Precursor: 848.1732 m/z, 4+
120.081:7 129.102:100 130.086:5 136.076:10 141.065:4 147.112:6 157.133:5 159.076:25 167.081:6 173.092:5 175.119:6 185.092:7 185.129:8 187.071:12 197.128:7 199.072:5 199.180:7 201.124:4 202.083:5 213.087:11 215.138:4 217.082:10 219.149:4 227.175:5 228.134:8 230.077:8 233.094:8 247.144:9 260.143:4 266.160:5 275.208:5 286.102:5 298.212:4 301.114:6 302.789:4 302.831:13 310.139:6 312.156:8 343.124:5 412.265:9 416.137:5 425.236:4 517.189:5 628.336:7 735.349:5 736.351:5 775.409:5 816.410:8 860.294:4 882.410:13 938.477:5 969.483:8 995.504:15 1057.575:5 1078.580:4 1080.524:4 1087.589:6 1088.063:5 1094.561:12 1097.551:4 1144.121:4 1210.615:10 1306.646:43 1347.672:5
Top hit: DANDTGSSEVQIALLTAEINHLQGHFSEHKK
Confidence: 90%
Chemical formula: C145H229N43O51
Calculated mass: 3388.6648 Da
Precursor mass error: -0.3 ppm
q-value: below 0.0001
Protein: Small ribosomal subunit protein uS15 (rpsO, B4F2C2)
Protein positions: 18-48
Fragment assignments: y1-H2O = 129.10 | a2 = 159.08 | b2 = 187.07 | y10 = 1210.62 | y3 = 412.27 | y8 = 969.48 | immonium F = 120.08 | y5 = 628.34 | b3 = 301.11 | y1 = 147.11 | y2 = 275.21 | y6 = 775.41 | b5 = 517.19 | y1-NH3 = 130.09 | y11 = 1347.67 | b4 = 416.14 | y16^2+ = 938.48 | internal-IAL = 298.21 | b9-NH3 = 860.29 | y19-NH3^2+ = 1078.58 | y9-NH3 = 1080.52 | y9 = 1097.55

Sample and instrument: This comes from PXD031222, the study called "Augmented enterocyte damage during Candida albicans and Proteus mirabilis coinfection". Organisms in this study: Candida albicans and Proteus mirabilis HI4320. Experimental condition: strain: HI4320; medium: KBM cell culture medium; treatment: none (unconditioned medium); time: 5 h. Protein cleavage by trypsin. Instrument = Q Exactive HF.